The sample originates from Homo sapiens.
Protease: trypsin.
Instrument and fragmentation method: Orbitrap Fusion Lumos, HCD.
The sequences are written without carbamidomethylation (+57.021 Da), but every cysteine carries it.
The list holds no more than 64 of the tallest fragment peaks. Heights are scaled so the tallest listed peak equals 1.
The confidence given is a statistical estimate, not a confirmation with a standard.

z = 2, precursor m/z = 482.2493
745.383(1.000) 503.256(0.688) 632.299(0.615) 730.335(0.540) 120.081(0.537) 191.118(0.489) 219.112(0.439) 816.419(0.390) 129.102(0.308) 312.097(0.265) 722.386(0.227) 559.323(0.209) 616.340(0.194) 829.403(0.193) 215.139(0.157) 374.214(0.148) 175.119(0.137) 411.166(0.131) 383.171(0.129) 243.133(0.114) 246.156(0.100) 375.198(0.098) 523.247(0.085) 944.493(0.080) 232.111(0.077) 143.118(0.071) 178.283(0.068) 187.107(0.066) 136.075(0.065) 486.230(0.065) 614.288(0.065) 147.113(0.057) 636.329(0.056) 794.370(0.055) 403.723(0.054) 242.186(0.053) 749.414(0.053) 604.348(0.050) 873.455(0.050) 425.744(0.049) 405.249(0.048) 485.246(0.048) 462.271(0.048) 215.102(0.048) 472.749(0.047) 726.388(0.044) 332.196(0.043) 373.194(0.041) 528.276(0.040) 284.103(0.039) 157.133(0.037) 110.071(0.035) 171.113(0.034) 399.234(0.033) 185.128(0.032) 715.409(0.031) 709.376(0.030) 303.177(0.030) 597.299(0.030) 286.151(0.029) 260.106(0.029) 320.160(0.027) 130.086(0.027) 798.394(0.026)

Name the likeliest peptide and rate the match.
1. FALEEAQR (99%)

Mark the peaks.
y1 +R (175.119), y2 +Q (303.177), y3 +A (374.214), y4 +E (503.256), y5 +E (632.299), y6 +L (745.383), y6^2 (373.194), y7 +A (816.419), b2 +FA (219.112), b3 +L (332.196), y2-NH3 (286.151), y4-H2O (485.246), y4-NH3 (486.230), y5-H2O (614.288), a2 (191.118), int AL-CO (157.133), int AL (185.128), int LE-CO (215.139), int LE (243.133), imm F (120.081)

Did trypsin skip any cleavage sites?
None were missed.

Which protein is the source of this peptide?
Oxysterol-binding protein-related protein 5 (OSBPL5, Q9H0X9), residues 671 to 678.

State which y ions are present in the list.
y1, y2, y3, y4, y5, y6 and y7.

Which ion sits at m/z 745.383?
What appears at m/z 745.383 is y6, namely the last 6 residues (LEEAQR), charge 1+.